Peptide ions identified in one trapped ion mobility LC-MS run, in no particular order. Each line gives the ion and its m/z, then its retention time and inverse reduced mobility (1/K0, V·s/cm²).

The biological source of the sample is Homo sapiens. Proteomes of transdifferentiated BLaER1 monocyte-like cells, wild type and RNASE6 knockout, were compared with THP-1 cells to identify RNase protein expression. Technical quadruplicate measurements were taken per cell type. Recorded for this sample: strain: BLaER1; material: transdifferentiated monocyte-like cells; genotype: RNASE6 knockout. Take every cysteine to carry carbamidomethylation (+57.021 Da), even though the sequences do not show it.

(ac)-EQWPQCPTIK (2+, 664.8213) RT 51.2 min; 1/K0 = 0.958
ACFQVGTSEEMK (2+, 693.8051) RT 32.8 min; 1/K0 = 0.964
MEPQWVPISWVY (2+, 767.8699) RT 93.6 min; 1/K0 = 0.994
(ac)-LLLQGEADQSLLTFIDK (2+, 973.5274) RT 94.3 min; 1/K0 = 1.162
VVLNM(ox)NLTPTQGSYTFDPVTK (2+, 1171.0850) RT 70.4 min; 1/K0 = 1.273
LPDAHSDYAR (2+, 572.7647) RT 11.3 min; 1/K0 = 0.885
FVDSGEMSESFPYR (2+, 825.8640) RT 59.6 min; 1/K0 = 1.034
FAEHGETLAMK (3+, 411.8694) RT 20.6 min; 1/K0 = 0.784
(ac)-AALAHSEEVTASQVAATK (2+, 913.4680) RT 35.2 min; 1/K0 = 1.158
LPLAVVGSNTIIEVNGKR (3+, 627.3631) RT 69.6 min; 1/K0 = 0.885
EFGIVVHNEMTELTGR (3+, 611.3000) RT 68.5 min; 1/K0 = 0.838
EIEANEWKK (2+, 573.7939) RT 13.5 min; 1/K0 = 0.895
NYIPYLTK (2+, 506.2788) RT 50.7 min; 1/K0 = 0.845
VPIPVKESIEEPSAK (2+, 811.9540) RT 39.0 min; 1/K0 = 1.075
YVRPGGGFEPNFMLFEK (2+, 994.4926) RT 75.3 min; 1/K0 = 1.166
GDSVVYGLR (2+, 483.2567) RT 31.4 min; 1/K0 = 0.832
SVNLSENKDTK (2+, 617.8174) RT 6.7 min; 1/K0 = 0.933
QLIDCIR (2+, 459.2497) RT 35.0 min; 1/K0 = 0.815
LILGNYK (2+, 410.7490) RT 32.1 min; 1/K0 = 0.755
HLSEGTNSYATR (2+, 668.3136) RT 7.7 min; 1/K0 = 0.950
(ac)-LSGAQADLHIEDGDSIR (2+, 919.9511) RT 54.3 min; 1/K0 = 1.147
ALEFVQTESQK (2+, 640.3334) RT 34.7 min; 1/K0 = 0.925
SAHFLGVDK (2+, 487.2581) RT 16.8 min; 1/K0 = 0.813
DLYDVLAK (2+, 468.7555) RT 62.1 min; 1/K0 = 0.823
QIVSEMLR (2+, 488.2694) RT 38.7 min; 1/K0 = 0.829
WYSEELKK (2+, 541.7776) RT 18.1 min; 1/K0 = 0.871
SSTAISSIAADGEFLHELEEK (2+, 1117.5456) RT 79.2 min; 1/K0 = 1.320
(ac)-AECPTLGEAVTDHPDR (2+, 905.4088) RT 46.0 min; 1/K0 = 1.101
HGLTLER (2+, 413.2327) RT 10.1 min; 1/K0 = 0.785
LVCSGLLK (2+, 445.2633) RT 32.2 min; 1/K0 = 0.787
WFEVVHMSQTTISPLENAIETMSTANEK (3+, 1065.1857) RT 89.2 min; 1/K0 = 1.097
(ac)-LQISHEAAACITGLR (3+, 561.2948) RT 65.0 min; 1/K0 = 0.847
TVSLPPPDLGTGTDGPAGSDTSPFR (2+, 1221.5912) RT 71.2 min; 1/K0 = 1.254
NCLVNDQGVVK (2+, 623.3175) RT 27.4 min; 1/K0 = 0.918
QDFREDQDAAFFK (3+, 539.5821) RT 46.7 min; 1/K0 = 0.800
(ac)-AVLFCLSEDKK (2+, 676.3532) RT 70.1 min; 1/K0 = 0.971
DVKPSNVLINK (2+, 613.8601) RT 26.3 min; 1/K0 = 0.916
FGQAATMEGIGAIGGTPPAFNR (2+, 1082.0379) RT 73.6 min; 1/K0 = 1.192
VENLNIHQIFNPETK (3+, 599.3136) RT 61.2 min; 1/K0 = 0.807
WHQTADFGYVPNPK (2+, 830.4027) RT 43.5 min; 1/K0 = 1.053
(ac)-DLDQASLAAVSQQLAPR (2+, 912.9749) RT 81.6 min; 1/K0 = 1.214
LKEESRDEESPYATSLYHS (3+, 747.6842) RT 29.7 min; 1/K0 = 0.900
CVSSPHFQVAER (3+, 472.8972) RT 23.7 min; 1/K0 = 0.840
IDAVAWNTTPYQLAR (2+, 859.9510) RT 70.6 min; 1/K0 = 1.089
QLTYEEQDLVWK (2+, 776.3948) RT 63.5 min; 1/K0 = 1.040
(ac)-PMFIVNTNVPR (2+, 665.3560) RT 73.1 min; 1/K0 = 0.964
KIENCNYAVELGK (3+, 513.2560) RT 30.3 min; 1/K0 = 0.734
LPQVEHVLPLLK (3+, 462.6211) RT 69.4 min; 1/K0 = 0.815
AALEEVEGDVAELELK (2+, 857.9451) RT 80.0 min; 1/K0 = 1.081
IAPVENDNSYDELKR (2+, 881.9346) RT 30.8 min; 1/K0 = 1.101
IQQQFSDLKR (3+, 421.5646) RT 18.1 min; 1/K0 = 0.726
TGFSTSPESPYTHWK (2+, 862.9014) RT 43.2 min; 1/K0 = 1.078
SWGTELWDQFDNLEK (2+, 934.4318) RT 87.9 min; 1/K0 = 1.129